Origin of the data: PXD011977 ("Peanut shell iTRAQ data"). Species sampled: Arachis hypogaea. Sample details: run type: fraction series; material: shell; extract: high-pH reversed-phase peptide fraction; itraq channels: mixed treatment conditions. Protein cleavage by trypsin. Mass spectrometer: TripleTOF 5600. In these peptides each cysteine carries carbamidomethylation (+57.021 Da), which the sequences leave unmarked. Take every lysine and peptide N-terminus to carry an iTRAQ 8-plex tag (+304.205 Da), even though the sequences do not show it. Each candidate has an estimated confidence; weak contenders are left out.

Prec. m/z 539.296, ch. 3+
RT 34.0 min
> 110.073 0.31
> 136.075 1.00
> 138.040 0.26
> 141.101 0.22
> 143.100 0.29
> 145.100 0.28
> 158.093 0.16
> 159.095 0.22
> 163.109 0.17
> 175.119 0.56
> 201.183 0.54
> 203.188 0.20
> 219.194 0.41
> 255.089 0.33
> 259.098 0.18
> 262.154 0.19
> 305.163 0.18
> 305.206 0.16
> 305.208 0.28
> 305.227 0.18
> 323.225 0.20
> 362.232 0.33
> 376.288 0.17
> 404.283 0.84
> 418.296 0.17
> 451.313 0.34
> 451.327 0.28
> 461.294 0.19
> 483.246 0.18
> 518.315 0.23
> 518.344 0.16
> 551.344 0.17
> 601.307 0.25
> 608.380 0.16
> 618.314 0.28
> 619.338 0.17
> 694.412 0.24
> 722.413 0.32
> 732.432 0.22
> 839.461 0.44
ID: VFGNYLQEVSR
Reliability: confident, 99%
Mods: only the fixed ones; Intensity explained: 34%; Bond coverage: 7 of 10; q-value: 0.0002; Protein: Band 7 domain-containing protein (Ahy_A03g010829, A0A445DNM7); Location: 344-354; Organism: Arachis hypogaea; Measured neutral mass: 1614.866 Da; Residues whose order the peaks leave open: Y5-L6, Q7-V9
Peak identities: imm(Y) (136.075); y1-NH3 (158.093); y1 (175.119); y2 (262.154); a1 (376.288); b1 (404.283); b2 (551.344); b3 (608.380); y5 (618.314); b4 (722.413)